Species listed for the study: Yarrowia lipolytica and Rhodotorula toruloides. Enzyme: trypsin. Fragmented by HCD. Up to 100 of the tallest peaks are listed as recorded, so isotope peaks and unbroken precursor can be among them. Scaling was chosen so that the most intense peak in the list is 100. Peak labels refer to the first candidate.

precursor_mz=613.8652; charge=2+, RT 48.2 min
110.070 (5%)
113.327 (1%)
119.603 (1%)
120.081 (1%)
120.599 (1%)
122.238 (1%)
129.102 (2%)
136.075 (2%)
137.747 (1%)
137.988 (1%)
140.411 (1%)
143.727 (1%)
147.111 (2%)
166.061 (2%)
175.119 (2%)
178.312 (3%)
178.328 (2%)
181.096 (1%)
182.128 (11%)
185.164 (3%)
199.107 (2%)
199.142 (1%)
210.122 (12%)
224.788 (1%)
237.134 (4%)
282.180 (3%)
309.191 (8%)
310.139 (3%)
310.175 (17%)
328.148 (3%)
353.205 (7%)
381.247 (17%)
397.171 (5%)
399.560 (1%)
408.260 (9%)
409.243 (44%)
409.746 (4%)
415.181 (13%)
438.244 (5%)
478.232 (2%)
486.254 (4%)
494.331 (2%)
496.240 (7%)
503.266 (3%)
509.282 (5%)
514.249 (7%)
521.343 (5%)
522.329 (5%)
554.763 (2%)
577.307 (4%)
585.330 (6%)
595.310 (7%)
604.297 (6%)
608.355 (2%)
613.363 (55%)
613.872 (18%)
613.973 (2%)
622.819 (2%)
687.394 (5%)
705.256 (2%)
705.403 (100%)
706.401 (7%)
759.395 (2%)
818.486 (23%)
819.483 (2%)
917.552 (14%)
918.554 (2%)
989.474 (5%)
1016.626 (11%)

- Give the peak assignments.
  147.111 is y1 +K, 438.244 is y4 +GPH, 509.282 is y5 +A, 608.355 is y6 +V, 705.403 is y7 +P, 353.205 is y7++, 818.486 is y8 +I, 917.552 is y9 +V, 1016.626 is y10 +V, 310.175 is b3 +(-17.03)-QVV, 409.243 is b4 +V, 522.329 is b5 +I, 129.102 is y1-H2O, 282.180 is a3, 381.247 is a4, 494.331 is a5, 199.142 is internal VV, 110.070 is imm(H), 706.401 is y7 isotope, 819.483 is y8 isotope, 918.554 is y9 isotope

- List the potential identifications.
  1. (-17.03)-QVVVIPVAGPHK - 99%

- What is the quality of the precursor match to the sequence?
  Theoretical m/z 613.8664; mass error -2.0 ppm.